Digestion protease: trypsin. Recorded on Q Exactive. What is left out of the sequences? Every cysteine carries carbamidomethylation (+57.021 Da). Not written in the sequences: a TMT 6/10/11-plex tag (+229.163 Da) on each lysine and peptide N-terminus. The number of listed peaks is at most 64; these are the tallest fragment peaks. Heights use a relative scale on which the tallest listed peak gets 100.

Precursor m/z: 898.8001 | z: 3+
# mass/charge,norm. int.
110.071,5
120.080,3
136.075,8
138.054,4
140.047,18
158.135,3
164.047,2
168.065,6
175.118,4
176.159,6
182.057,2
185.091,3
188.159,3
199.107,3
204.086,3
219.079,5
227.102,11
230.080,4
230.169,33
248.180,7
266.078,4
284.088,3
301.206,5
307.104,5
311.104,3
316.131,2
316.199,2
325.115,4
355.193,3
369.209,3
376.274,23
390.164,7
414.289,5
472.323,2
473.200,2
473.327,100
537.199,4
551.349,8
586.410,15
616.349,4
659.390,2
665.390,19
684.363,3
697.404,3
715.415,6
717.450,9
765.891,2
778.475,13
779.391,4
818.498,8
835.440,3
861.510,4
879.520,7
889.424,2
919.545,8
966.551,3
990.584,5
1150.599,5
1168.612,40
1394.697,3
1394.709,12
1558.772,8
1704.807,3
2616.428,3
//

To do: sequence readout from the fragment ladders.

The precursor appears at m/z 898.8001 with charge 3+; its neutral mass is 2693.378 Da.

y series, reading in from the C-terminus, initial value water plus a proton (19.018):
y1 376.274: +357.256 = K(+229.16)
y2 473.327: +97.053 = P
y3 586.410: +113.083 = L/I
y4 717.450: +131.040 = M
y5 818.498: +101.048 = T
y6 919.545: +101.047 = T
y7 990.584: +71.039 = A
Intact peptide (MH+) less the final y ion: 1703.80 = a stretch that the mass alone does not identify

Reading from the N-terminal end, the b series starts at a proton (1.007):
b1 301.206: +300.199 = A with the terminal +229.16
b2 414.289: +113.083 = L/I
b3 551.349: +137.060 = H
b4 665.390: +114.041 = N
b5 778.475: +113.085 = L/I
b6 879.520: +101.045 = T
b7 966.551: +87.031 = S
b9 1168.612: +202.061 = possibly A + M, or D + S (order not shown)
b11 1394.709: +226.097 = possibly E + P (order not shown)
b13 1704.807: +310.098 = possibly M(+15.99) + Y (order not shown)

These steps get as far as ALHNLTS[202.061][226.097][310.098]ATTMLPK, leaving the gaps open. Read L as L or I.

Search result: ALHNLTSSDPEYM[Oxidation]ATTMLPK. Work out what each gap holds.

SD weighs 202.059, for the gap of 202.061.
PE weighs 226.095, for the gap of 226.097.
YM[Oxidation] weighs 310.099, for the gap of 310.098.
Whole peptide: calculated 2693.381 Da, measured 2693.378.

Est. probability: 0.99
Fragment ions: imm H 110.071; imm Y 136.075; int PE-CO 199.107; int M[Oxidation]A 219.079; int PE 227.102; whole tag 230.169; b1 301.206; int YM[Oxidation] 311.104; y1 376.274; int PEY 390.164; b2 414.289; y2 473.327; int PEYM[Oxidation] 537.199; b3 551.349; y3 586.410; b4 665.390; y4 717.450; b5 778.475; b12^2 779.391; y5 818.498; b6-H2O 861.510; b6 879.520; y6 919.545; b7 966.551; y7 990.584; b9-H2O 1150.599; b9 1168.612; b11 1394.709; b13 1704.807